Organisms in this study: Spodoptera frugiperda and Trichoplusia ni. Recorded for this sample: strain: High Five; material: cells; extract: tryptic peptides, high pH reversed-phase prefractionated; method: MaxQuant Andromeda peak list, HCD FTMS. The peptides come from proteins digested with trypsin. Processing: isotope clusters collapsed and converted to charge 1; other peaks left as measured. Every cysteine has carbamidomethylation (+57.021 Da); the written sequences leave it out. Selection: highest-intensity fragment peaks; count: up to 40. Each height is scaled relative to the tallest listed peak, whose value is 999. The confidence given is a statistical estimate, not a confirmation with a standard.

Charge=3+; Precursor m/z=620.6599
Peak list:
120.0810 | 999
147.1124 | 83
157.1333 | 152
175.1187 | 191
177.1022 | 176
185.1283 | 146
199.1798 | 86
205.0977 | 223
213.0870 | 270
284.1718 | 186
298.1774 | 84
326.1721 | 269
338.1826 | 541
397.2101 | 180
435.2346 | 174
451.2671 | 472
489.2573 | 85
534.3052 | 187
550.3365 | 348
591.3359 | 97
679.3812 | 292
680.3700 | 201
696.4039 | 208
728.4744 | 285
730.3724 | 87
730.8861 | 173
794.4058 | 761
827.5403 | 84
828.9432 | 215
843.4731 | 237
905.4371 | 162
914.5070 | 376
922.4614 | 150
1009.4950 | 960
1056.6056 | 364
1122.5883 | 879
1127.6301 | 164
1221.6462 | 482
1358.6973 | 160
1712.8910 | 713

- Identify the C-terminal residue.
  Arginine (R).

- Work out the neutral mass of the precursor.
  M = (m/z − 1.00728) × 3 = 1858.958 Da.

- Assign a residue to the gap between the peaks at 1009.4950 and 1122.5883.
  The separation is 113.0933, consistent with leucine or isoleucine (L/I) at residue mass 113.0841.

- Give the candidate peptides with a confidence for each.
  1) FGPVTHVLSQDEVIYR (prob. 99%)

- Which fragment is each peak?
  - 175.1187: y1
- 338.1826: y2
- 451.2671: y3
- 550.3365: y4
- 679.3812: y5
- 794.4058: y6
- 922.4614: y7
- 1009.4950: y8
- 1122.5883: y9
- 1221.6462: y10
- 1358.6973: y11
- 730.3724: y12(2+)
- 1712.8910: y15
- 205.0977: b2
- 905.4371: y7-NH3
- 177.1022: a2
- 298.1774: PVT internal
- 435.2346: PVTH internal
- 534.3052: PVTHV internal
- 120.0810: Imm-F

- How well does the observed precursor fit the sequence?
  Theoretical m/z = 620.6599, thus error = +0.1 ppm.

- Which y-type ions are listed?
  y1, y2, y3, y4, y5, y6, y7, y8, y9, y10, y11, y12 and y15.

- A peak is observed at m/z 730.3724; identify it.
  Identity of m/z 730.3724: y12(2+) - the last 12 residues (THVLSQDEVIYR), charge 2+.

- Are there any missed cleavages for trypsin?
  It has none.